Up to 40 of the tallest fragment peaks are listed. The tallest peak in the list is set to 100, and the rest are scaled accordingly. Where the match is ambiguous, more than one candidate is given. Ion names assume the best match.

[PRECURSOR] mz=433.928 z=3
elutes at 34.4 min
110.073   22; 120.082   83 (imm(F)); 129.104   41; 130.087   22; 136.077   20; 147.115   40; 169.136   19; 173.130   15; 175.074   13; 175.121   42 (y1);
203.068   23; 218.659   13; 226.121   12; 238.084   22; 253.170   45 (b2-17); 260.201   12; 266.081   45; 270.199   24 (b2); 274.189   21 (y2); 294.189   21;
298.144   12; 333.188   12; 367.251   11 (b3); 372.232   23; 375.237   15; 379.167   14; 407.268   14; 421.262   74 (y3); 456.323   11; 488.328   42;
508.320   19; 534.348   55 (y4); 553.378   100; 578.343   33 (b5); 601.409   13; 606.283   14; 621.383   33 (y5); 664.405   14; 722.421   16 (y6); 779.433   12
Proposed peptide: LRPPNTSLFVR 0.99
PTMs: none; Bonds covered: 8 of 10; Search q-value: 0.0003; Protein: Serine/arginine-rich splicing factor 10 (SRSF10, O75494); Protein positions: 5-15; Protein's organism: Homo sapiens; Measured neutral mass: 1298.762 Da

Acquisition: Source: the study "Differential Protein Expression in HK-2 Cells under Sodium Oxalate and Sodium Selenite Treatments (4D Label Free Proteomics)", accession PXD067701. Sample: Homo sapiens. Experimental condition: strain: HK-2; material: cells; treatment: sodium oxalate. Digested with trypsin. MS instrument: Q Exactive | fragmentation: HCD.